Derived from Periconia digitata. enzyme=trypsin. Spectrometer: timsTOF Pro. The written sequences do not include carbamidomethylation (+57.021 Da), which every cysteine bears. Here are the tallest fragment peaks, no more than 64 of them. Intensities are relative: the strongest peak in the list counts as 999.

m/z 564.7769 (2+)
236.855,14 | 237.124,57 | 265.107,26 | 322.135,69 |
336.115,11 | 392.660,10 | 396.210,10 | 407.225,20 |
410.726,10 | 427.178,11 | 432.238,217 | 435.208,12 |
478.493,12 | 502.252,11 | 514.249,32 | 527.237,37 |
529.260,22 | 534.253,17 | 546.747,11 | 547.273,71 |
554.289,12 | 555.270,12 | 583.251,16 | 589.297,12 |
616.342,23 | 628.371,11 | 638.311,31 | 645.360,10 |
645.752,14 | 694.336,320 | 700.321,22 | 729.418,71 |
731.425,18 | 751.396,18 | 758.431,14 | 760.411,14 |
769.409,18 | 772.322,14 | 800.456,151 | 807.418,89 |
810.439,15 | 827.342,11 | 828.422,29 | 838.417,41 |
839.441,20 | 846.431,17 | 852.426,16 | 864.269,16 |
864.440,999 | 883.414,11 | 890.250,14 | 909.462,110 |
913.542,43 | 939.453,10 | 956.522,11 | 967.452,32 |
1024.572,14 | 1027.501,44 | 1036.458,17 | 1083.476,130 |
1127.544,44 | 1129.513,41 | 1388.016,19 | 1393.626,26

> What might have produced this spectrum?
TYGLFDPSTK [0.99]

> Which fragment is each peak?
432.238 [y_4], 547.273 [y_5], 694.336 [y_6], 807.418 [y_7], 864.440 [y_8], 1027.501 [y_9], 514.249 [y_9(2+)], 322.135 [b_3], 529.260 [y_5-H2O], 846.431 [y_8-H2O], 237.124 [a_2]
Probable second peptide in the scan: YDGIVECFK, charge 2, m/z 565.76; its peaks: 336.115 [b_3], 583.251 [y_4], 852.426 [y_7], 967.452 [y_8]